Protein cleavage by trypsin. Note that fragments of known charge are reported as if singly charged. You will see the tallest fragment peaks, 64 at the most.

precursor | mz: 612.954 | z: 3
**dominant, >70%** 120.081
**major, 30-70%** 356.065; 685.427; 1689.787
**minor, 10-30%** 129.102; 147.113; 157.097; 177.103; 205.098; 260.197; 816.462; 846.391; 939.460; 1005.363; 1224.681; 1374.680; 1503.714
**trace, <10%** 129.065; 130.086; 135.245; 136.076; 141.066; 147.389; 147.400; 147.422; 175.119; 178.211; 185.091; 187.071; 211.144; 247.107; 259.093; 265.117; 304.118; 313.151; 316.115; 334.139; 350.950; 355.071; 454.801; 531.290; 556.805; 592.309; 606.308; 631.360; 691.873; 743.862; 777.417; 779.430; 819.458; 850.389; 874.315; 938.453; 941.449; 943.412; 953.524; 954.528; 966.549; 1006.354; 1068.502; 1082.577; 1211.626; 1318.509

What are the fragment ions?
147.11  y1 +K
260.20  y2 +L
685.43  y6
816.46  y7 +M
953.52  y8 +H
1082.58  y9 +E
1211.63  y10 +E
606.31  y10 2+
1374.68  y11 +Y
1503.71  y12 +E
1689.79  y14 +GE
205.10  b2 +FG
334.14  b3 +E
129.10  y1-H2O
130.09  y1-NH3
743.86  y12-NH3 2+
177.10  a2
187.07  internal GE
259.09  internal EE
313.15  internal PNT
316.12  internal GEE
120.08  imm. F
136.08  imm. Y

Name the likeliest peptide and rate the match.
{"FGEEYEEHMPNTILK": 0.99}

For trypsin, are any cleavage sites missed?
There are none.